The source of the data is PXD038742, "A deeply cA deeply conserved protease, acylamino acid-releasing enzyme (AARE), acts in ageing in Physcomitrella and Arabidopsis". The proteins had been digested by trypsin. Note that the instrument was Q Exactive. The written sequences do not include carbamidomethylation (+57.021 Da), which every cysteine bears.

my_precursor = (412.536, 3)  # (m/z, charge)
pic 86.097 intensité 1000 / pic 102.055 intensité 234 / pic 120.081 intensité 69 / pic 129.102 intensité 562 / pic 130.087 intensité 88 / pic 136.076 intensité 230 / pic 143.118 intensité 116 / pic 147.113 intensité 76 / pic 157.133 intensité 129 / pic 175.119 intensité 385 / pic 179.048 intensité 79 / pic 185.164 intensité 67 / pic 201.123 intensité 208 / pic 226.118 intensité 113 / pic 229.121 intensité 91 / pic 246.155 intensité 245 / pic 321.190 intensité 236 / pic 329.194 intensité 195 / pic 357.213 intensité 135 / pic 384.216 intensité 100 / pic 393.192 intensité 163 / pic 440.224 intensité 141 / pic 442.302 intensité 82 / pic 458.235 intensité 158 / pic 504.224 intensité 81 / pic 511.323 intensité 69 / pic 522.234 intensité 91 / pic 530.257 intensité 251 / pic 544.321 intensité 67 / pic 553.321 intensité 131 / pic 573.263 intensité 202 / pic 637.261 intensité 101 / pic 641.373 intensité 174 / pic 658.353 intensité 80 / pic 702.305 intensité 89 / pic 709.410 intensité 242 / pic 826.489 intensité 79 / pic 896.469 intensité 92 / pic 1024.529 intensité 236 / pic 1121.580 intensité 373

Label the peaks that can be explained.
imm L/I 86.097, imm E 102.055, y1 175.119, y2 246.155, y3-CH4SO 329.194, b3 357.213, y3 393.192, y4-CH4SO 458.235, y4-H2O 504.224, y4 522.234, y5-CH4SO 573.263, y5 637.261, y6-CH4SO 702.305

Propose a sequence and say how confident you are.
{"IKDIEDEM[+15.9949]AR": "98%"}

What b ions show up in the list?
b3.